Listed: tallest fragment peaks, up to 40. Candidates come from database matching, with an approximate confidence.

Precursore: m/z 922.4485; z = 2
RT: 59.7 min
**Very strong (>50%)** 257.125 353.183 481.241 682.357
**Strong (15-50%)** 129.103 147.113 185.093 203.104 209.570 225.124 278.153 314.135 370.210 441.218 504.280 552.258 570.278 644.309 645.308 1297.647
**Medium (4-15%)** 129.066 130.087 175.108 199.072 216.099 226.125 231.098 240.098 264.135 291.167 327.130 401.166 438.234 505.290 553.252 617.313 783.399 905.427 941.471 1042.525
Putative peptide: TTESQPSATSATPFFSGK
Posterior probability: 0.99
PTMs: none
Calculated monoisotopic mass: 1842.8636 Da
Error: +10.2 ppm
From protein: Adenosine deaminase RNA specific (ADAR, A0ABI7YZ95)
Precursor neutral mass: 1842.882 Da
Residues the ladder does not order: E3-Q5, P6-A8, S10-A11, P13-F14, S16-G17
Labelled peaks: {"129.103": "y1-H2O", "130.087": "y1-NH3", "147.113": "y1", "175.108": "a2", "185.093": "b2-H2O", "203.104": "b2", "291.167": "y3", "314.135": "b3-H2O", "401.166": "b4-H2O", "438.234": "y4", "682.357": "y6", "783.399": "y7", "941.471": "y9", "1042.525": "y10", "1297.647": "y13"}

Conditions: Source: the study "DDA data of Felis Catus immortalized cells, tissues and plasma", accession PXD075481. The sample derives from Felis catus. Resource study building a PeptideAtlas of the domestic cat proteome from immortalized feline cell lines, several tissues and serum using DDA proteomics. Tissues come from a single healthy cat, acquired as technical replicate runs; the aim is identification coverage, not comparison between groups. Experimental condition: material: brain tissue; health: healthy. The peptides come from proteins digested with trypsin. Instrument used: Q Exactive HF. Fragmentation used: HCD.